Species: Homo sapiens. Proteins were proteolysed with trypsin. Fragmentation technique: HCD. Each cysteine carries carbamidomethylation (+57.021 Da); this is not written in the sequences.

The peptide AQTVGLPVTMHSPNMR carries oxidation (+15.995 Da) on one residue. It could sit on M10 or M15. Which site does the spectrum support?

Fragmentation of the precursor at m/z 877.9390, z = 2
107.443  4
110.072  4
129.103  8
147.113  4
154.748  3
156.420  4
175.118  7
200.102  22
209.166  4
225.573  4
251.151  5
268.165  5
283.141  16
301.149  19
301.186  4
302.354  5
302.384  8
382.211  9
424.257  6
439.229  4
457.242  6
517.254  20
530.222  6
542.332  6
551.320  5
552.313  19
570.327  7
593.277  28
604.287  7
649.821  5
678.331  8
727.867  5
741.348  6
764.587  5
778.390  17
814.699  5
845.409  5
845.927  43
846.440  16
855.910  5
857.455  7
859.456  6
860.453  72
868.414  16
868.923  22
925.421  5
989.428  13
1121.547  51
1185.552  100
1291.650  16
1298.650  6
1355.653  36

site: M10 | peptide: AQTVGLPVTM[Oxidation]HSPNMR. y4 at 517.254, y5 at 604.287 and y6 at 741.348 can be matched with the modification on M10, but not with it on M15.

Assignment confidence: very strong, 99%
Ions assigned:
- y10, 1185.55
- y10-CH4SO, 1121.55
- y12, 1355.65
- y10²⁺, 593.28
- b2, 200.10
- precursor-H2O²⁺, 868.92
- y4, 517.25
- b3, 301.15
- b6-H2O, 552.31
- y14²⁺, 778.39
- b3-H2O, 283.14
- y12-CH4SO, 1291.65
- y8, 989.43
- b4-H2O, 382.21
- y12²⁺, 678.33
- y1, 175.12
- y5, 604.29
- b6, 570.33
- a6, 542.33
- y11, 1298.65
- b5, 457.24
- y6, 741.35
- GLP internal, 268.17
- y13²⁺, 727.87
- y11²⁺, 649.82
- b5-H2O, 439.23
- imm(H), 110.07